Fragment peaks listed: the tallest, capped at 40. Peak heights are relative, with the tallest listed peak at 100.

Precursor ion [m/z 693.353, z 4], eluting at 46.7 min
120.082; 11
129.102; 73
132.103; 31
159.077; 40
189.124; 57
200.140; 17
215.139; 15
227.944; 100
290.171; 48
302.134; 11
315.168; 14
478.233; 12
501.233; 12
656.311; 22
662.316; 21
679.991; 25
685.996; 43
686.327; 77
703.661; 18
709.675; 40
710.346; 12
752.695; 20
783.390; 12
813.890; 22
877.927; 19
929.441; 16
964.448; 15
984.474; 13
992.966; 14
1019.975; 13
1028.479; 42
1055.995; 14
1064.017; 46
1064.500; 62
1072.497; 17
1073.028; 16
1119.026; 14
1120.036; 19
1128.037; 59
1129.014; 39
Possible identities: {"AKDYPAHTEEDKQIQTEAAQLLTGL": "high"}
Calculated monoisotopic mass: 2769.3821 Da
Backbone bonds with an ion: 13 of 24
Measured neutral mass: 2769.383 Da
Ion assignments: 686.327 b18^3+i, 1128.037 b20^2, 189.124 y2, 290.171 y3, 1064.017 b19^2, 685.996 b18^3, 1028.479 b18^2, 709.675 b19^3, 159.077 internal-TG, 132.103 y1, 813.890 b14^2, 662.316 b17^3, 877.927 b15^2, 200.140 b2, 215.139 internal-LT, 315.168 b3, 1119.026 b20-18^2, 992.966 b17^2, 1019.975 b18-17^2, 783.390 b7, 501.233 internal-EDKQ, 478.233 b4, 302.134 internal-TEA

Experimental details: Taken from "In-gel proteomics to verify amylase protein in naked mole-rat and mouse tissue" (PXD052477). The study's record names Mus musculus and Heterocephalus glaber. Conditions of this sample: extract: in-gel tryptic digest. The enzyme used for digestion was trypsin. Fragmentation by HCD; spectra measured on Orbitrap Exploris 480.